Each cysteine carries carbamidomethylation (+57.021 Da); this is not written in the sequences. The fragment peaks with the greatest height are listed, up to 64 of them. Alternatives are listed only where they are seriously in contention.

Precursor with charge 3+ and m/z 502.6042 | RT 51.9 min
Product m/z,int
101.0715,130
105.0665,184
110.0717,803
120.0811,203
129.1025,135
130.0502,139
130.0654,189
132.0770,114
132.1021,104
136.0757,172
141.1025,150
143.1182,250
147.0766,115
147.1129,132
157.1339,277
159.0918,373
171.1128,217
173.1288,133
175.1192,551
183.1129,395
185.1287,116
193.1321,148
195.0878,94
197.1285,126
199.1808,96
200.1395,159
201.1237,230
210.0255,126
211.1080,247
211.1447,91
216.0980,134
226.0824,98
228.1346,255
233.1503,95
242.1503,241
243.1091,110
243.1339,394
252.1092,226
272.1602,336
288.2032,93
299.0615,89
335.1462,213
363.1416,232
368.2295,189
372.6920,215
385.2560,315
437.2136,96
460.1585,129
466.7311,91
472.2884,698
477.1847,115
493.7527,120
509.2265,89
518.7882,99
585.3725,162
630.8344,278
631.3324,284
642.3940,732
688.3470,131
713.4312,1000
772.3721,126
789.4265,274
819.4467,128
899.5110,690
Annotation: 175.1192 y1 | 288.2032 y2 | 385.2560 y3 | 193.1321 y3²⁺ | 472.2884 y4 | 585.3725 y5 | 642.3940 y6 | 713.4312 y7 | 899.5110 y8 | 518.7882 y9²⁺ | 228.1346 b2 | 368.2295 y3-NH3 | 630.8344 y12-H2O²⁺ | 631.3324 y12-NH3²⁺ | 688.3470 y13-NH3²⁺ | 211.1080 b2-NH3 | 200.1395 a2 | 143.1182 internal GI-CO | 171.1128 internal GI | 173.1288 internal IS-CO | 183.1129 internal IS-H2O | 195.0878 internal GH | 201.1237 internal IS | 211.1447 internal PL | 242.1503 internal AGI | 243.1091 internal NQ | 252.1092 internal GGH | 101.0715 Imm-Q | 110.0717 Imm-H | 159.0918 Imm-W
Interpretation: LNQGGHWAGISPLR - high
PTMs: none; Molecular formula: C67H104N22O18; Mass error: +0.6 ppm; Share of listed intensity explained: 64%; Bonds covered: 10 of 13; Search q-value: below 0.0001; Species: Homo sapiens; Precursor neutral mass: 1504.791 Da; Termini: one end was not made by the enzyme

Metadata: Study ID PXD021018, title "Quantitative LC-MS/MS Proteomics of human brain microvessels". The material is from Homo sapiens. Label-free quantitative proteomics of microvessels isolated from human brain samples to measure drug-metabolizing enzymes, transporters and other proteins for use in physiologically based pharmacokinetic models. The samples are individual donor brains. Recorded for this sample: material: brain microvessels; extract: tryptic peptides (FASP). Proteolytic enzyme: trypsin. Run on Q Exactive HF, fragmented with HCD.